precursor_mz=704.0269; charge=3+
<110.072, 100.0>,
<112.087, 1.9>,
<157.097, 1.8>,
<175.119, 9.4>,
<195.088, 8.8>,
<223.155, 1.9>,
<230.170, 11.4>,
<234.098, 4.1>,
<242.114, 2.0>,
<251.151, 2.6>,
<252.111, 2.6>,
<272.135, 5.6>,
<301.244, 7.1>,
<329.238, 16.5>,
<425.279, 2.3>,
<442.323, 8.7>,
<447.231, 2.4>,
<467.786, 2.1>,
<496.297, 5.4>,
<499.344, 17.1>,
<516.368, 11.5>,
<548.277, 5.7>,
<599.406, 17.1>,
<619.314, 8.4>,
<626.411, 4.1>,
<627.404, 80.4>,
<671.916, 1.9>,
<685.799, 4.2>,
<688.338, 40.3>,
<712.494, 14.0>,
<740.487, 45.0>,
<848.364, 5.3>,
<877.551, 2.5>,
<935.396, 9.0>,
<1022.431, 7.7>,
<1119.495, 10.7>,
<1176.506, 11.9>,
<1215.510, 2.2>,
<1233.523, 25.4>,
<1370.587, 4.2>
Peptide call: (tmt)-VLGQLHGGPSSC(cam)S(-h2o)ATGTNR
Confidence: strong
Could also be: none found
Chemical formula: C84[13C]4H145N28[15N]O29S | Calculated mass: 2109.0588 Da | Error: +0.0 ppm | Matched intensity: 93% | Cleavages seen: 16 of 18 | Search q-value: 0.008 | Organism: Achromobacter lyticus | Neutral mass: 2109.059 Da
Ion assignments: 110.072 = imm H, 112.087 = imm R-17, 175.119 = y1, 195.088 = int HG, 223.155 = int LH-28, 230.170 = cleaved tag, 242.114 = int GPS, 251.151 = int LH, 252.111 = int HGG, 272.135 = y2-17, 301.244 = a1, 329.238 = b1, 442.323 = b2, 447.231 = y4, 467.786 = b7^2, 496.297 = b8^2, 499.344 = b3, 548.277 = y5, 599.406 = a4, 619.314 = y6, 627.404 = b4, 685.799 = y14^2, 688.338 = y7, 712.494 = a5, 740.487 = b5, 848.364 = y8, 877.551 = b6, 935.396 = y9, 1022.431 = y10, 1176.506 = y12, 1215.510 = y13-18, 1233.523 = y13, 1370.587 = y14

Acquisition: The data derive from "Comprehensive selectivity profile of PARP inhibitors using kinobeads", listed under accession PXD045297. The sample was obtained from Homo sapiens. Sample details: material: lysate mix of HEK293, K-562, HepG2 cells and placenta; method: kinobeads pull-down, TMT labelled. Digestion protease: trypsin.